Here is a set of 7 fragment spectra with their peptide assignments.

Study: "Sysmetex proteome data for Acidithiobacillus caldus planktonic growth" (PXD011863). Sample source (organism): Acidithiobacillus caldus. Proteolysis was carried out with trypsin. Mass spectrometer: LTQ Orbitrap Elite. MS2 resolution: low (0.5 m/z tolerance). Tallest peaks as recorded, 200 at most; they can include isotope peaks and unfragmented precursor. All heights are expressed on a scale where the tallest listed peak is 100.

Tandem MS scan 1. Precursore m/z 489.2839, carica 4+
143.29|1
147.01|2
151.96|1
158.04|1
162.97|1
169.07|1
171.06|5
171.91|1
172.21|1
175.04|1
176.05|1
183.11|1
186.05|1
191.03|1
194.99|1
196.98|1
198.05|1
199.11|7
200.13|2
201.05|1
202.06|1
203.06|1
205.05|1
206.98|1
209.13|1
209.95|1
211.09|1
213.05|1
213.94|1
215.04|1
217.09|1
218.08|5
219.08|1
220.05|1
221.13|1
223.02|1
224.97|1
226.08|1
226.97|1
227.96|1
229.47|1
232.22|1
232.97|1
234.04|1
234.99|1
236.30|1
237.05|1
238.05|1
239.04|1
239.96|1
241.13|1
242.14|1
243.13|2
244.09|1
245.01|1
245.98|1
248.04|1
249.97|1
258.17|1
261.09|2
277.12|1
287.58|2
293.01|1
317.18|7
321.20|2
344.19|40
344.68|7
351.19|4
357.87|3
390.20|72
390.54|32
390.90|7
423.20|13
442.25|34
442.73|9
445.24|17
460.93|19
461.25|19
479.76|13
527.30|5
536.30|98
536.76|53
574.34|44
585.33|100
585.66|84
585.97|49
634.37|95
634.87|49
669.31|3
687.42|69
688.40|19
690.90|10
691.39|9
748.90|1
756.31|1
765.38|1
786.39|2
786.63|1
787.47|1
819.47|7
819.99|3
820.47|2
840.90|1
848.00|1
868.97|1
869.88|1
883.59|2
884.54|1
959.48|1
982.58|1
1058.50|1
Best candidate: KISNIRDMLPVLEQVAK
Estimated confidence: 0.99
Lower-ranked matches: none
PTMs: none | Calculated mass: 1953.1081 Da | Precursor mass error: -0.8 ppm | Protein match: Chaperonin GroEL (groEL, A0A1E7YW66) | Neutral mass: 1953.106 Da
Assignments:
y2	218.08
y5++	287.58
y3	317.18
y6++	344.19
b10+++	390.20
b11+++	423.20
y8++	442.25
y4	445.24
b12+++ or y12-H2O+++	460.93
b8++	479.76
b9-H2O++	527.30
b9++	536.30
y5	574.34
b11++	634.37
y6-H2O	669.31
y6	687.42
y6 13C	688.40
b12++ or y12-H2O++	690.90
b14++	819.47
y8	883.59
y8 13C	884.54

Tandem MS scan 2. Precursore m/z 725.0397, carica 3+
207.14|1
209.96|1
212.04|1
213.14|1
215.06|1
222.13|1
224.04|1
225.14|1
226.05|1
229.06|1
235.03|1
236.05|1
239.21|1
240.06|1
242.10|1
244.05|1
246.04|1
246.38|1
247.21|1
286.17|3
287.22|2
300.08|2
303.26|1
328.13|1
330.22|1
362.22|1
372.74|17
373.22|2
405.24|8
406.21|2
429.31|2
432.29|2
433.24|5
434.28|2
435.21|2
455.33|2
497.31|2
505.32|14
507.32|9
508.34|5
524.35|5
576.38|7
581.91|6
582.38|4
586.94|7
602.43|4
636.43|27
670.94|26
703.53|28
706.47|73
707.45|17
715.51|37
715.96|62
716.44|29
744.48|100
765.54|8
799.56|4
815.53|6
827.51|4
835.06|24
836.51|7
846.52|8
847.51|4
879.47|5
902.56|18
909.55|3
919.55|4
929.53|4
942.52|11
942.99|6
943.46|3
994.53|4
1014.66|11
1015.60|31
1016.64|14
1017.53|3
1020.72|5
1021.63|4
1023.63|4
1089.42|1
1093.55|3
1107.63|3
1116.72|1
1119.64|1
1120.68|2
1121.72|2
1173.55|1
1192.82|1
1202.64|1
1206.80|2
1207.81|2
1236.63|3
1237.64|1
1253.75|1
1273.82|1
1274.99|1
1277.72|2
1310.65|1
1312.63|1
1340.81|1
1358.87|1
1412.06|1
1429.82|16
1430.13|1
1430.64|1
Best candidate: APQPLPVPQEDVSAPAAGSWR
Estimated confidence: 0.90
Lower-ranked matches: none
PTMs: none | Calculated mass: 2172.0964 Da | Precursor mass error: +0.4 ppm | Protein match: Carboxysome shell protein (BAE27_10680, A0A1E7YL28) | Neutral mass: 2172.097 Da
Assignments:
y7++	372.74
y4	505.32
b5	507.32
y5	576.38
b11++	586.94
b12++	636.43
b13-H2O++	670.94
b7	703.53
b14-H2O++	706.47
b14++	715.51
y7	744.48
b16++	799.56
y8	815.53
b17++	835.06
y9	902.56
b14	1429.82

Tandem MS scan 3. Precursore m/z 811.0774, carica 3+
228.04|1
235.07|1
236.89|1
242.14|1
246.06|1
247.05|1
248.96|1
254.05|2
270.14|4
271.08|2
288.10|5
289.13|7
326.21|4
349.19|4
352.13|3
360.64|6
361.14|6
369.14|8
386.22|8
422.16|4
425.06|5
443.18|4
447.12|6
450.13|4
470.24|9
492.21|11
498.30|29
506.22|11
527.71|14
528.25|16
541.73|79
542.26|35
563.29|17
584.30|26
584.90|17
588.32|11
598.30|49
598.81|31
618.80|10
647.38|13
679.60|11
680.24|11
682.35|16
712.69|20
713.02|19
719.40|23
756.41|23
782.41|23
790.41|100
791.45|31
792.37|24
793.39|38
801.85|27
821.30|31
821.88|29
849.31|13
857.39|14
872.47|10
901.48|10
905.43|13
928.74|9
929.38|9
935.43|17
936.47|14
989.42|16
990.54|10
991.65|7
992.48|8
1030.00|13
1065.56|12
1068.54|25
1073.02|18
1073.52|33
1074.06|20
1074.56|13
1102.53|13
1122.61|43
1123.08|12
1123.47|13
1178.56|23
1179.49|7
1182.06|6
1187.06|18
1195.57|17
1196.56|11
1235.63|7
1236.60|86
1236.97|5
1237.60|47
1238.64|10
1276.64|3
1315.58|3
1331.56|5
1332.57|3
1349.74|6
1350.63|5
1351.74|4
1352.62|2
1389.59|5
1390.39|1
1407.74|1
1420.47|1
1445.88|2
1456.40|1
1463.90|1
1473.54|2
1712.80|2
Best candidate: RRFMEQYALPAYDAGVLTSSR
Estimated confidence: 0.99
Lower-ranked matches: none
PTMs: none | Calculated mass: 2430.2114 Da | Precursor mass error: -0.4 ppm | Protein match: Aspartyl/glutamyl-tRNA(Asn/Gln) amidotransferase subunit B (gatB, A0A1E7YM03) | Neutral mass: 2430.210 Da
Assignments:
y3	349.19
b3-NH3	443.18
y4	450.13
b7++	506.22
b8++	541.73
y5	563.29
b9++	598.30
y12++	618.80
b11++	682.35
y7	719.40
y8	790.41
y8 13C	791.45
b13++	821.30
b14++	857.39
y9	905.43
b16++	935.43
b8-NH3	1065.56
y10	1068.54
b9-NH3	1178.56
b9-NH3 13C	1179.49
b9	1195.57
b9 13C	1196.56
y12	1236.60
y13	1349.74
y13 13C	1350.63
b14	1712.80

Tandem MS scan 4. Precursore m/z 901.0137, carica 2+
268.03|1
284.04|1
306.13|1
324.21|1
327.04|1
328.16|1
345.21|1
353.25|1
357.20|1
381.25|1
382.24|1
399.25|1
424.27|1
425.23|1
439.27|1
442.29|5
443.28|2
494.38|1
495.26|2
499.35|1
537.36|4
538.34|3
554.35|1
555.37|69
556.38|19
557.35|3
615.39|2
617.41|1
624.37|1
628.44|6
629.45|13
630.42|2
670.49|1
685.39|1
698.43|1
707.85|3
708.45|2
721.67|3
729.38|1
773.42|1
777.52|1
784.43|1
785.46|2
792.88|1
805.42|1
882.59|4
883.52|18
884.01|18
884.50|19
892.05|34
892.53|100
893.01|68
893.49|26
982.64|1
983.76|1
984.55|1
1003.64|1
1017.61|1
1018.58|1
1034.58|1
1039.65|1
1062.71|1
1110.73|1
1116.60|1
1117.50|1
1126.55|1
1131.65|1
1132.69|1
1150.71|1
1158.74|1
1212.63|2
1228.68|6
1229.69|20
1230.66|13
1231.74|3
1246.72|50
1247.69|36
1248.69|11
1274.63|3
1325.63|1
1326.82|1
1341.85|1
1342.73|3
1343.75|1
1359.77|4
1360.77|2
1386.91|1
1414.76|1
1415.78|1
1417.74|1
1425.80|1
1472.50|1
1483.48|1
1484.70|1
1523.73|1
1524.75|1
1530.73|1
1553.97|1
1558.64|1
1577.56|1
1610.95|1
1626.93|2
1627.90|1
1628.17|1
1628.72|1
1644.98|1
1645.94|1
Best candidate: QGIVRHQVVNDLPLGR
Estimated confidence: 0.99
Lower-ranked matches: none
PTMs: none | Calculated mass: 1800.0118 Da | Precursor mass error: +0.6 ppm | Protein match: Thioredoxin peroxidase (BAE27_10645, A0A1E7YS80) | Neutral mass: 1800.013 Da
Assignments:
y4	442.29
y4 13C	443.28
y5	555.37
y5 13C	556.38
y8	883.52
precursor-H2O++	892.05
b11-H2O	1228.68
b11-NH3 or y11-H2O	1229.69
b11	1246.72
y11	1247.69
y11 13C	1248.69
b12-NH3	1342.73
b12-NH3 13C	1343.75
b12	1359.77
b12 13C	1360.77

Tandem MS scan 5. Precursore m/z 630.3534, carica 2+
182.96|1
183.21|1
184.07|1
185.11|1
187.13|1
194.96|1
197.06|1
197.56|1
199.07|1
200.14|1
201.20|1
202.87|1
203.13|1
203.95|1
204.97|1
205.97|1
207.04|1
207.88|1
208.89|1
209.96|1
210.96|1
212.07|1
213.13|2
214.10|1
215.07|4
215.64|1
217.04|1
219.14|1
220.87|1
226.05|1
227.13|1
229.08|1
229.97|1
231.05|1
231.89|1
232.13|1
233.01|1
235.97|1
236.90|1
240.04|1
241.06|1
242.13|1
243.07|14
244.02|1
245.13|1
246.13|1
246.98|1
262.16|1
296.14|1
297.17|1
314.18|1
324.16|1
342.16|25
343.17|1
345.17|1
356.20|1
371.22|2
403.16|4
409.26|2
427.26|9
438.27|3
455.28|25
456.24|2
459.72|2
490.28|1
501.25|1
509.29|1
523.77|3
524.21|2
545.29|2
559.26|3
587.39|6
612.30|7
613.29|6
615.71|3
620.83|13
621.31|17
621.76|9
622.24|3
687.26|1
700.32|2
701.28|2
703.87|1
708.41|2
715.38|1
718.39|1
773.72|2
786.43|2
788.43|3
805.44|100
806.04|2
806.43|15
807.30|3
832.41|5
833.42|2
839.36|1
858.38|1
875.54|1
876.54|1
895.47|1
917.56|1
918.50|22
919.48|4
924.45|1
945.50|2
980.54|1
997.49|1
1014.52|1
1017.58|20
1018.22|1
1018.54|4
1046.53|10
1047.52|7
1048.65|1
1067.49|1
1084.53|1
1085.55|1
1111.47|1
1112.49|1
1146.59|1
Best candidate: IEVLPYAEVAR
Estimated confidence: 0.99
Lower-ranked matches: none
PTMs: none | Calculated mass: 1258.6921 Da | Precursor mass error: +0.1 ppm | Neutral mass: 1258.692 Da
Assignments:
a2	215.07
b2	243.07
b3	342.16
y7++	403.16
a4	427.26
b4-NH3	438.27
b4	455.28
precursor-H2O++	621.31
b7	786.43
y7-NH3	788.43
y7	805.44
y8	918.50
y8 13C	919.48
y9	1017.58

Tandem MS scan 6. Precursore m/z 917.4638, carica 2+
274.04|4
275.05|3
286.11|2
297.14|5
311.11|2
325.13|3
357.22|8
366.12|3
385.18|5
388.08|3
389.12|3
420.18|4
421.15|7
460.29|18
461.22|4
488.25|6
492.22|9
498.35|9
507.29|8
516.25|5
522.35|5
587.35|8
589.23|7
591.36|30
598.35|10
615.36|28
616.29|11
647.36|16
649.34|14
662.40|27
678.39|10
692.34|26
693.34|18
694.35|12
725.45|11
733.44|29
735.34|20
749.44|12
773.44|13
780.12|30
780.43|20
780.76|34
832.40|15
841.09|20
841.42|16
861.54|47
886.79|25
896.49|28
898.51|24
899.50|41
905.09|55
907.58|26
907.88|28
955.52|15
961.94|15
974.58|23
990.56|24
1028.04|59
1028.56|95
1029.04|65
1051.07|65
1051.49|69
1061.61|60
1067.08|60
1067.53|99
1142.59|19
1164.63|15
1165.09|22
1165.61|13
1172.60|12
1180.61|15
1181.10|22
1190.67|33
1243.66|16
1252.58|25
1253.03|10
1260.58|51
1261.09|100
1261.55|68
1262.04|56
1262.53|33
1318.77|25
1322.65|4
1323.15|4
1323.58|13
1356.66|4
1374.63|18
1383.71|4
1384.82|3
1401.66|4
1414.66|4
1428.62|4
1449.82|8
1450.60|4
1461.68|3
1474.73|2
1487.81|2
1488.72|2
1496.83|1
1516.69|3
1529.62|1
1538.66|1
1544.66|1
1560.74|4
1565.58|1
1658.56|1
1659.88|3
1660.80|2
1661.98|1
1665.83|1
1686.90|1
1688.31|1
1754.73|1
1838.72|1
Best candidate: LGDVMQESIQAAMSVVR
Estimated confidence: 0.99
Lower-ranked matches: none
PTMs: none | Calculated mass: 1832.9125 Da | Precursor mass error: +0.3 ppm | Protein match: Lon protease (lon, A0A1E7YVH2) | Neutral mass: 1832.913 Da
Assignments:
b3	286.11
a4	357.22
b4	385.18
y4	460.29
y4 13C	461.22
a5	488.25
b5-H2O	498.35
b5	516.25
y10-H2O++	522.35
y5	591.36
y6	662.40
y13++	725.45
y7	733.44
b7	773.44
y15++ or a8	832.40
y8	861.54
b9-H2O	955.52
y9	974.58
y10	1061.61
b11	1172.60
y11	1190.67
b12	1243.66
y12	1318.77
b13-H2O	1356.66
b13	1374.63
y13	1449.82
b14	1461.68
b15	1560.74
b16	1659.88
b16 13C	1660.80

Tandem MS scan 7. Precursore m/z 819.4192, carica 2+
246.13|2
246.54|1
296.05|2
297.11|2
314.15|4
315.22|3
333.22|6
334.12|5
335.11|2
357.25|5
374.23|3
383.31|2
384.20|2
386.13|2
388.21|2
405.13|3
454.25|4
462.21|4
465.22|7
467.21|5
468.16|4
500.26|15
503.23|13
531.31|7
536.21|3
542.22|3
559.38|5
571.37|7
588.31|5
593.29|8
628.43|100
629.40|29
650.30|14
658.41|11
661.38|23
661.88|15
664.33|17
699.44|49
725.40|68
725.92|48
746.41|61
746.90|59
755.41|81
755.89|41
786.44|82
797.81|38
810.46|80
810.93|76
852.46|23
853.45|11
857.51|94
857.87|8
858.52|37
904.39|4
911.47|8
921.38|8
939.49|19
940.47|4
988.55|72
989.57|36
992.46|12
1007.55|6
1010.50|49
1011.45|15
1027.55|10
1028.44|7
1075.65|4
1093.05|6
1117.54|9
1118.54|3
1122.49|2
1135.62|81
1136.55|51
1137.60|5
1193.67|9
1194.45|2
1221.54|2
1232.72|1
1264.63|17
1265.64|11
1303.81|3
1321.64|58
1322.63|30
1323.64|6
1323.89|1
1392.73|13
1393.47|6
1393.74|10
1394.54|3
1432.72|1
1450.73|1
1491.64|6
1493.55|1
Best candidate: TSKGEFMASAPREVK
Estimated confidence: 0.99
Lower-ranked matches: none
PTMs: none | Calculated mass: 1636.8243 Da | Precursor mass error: -0.3 ppm | Neutral mass: 1636.824 Da
Assignments:
y2	246.13
b4	374.23
b5	503.23
y4	531.31
y5	628.43
y5 13C	629.40
b6	650.30
y12++	661.38
y6	699.44
y13++	725.40
b14++	746.41
y7	786.44
precursor-H2O++	810.46
b8	852.46
b8 13C	853.45
y8	857.51
a9	911.47
b9-H2O	921.38
b9	939.49
b9 13C	940.47
y9	988.55
y9 13C	989.57
b10-H2O	992.46
b10	1010.50
b10 13C	1011.45
y10-H2O	1117.54
y10	1135.62
y10 13C	1136.55
y11	1264.63
y11 13C	1265.64
y12-H2O	1303.81
y12	1321.64
y12 13C	1322.63
b13	1392.73
y13-NH3	1432.72
b14	1491.64